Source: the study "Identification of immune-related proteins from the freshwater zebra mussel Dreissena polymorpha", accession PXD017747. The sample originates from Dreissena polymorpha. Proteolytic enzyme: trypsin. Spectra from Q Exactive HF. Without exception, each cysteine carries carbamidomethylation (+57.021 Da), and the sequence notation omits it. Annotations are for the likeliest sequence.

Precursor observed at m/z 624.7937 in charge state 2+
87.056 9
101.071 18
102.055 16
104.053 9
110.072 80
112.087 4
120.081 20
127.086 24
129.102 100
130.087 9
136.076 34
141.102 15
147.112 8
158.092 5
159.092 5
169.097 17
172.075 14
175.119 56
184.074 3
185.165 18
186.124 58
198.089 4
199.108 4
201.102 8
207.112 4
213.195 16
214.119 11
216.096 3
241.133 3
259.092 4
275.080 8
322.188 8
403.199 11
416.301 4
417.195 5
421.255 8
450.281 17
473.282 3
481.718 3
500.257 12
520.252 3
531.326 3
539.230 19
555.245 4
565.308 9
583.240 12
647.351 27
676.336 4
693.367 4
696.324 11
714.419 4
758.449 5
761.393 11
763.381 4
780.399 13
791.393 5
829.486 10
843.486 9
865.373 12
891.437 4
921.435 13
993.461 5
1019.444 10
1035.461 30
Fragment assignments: 175.119: y1+, 322.188: y2+, 421.255: y3+, 647.351: y5+, 761.393: y6+, 1035.461: y8+, 214.119: b2+, 158.092: y1-NH3+, 87.056: a1+, 186.124: a2+, 102.055: E immonium, 112.087: R-NH3 immonium, 120.081: F immonium
Proposed sequence: NVNCNPEVFR (99%)
Precursor mass error: +0.9 ppm | Backbone bonds with an ion: 6 of 9 | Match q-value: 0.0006 | Neutral mass: 1247.573 Da | Order not fixed by the main ion series: N1-V2, N3-C4, P6-E7
Likely interfering peptide: VKENAGEESVANLDKLR (3+, m/z 624.67): 416.301: y3+, 531.326: y4+, 758.449: y6+, 829.486: y7+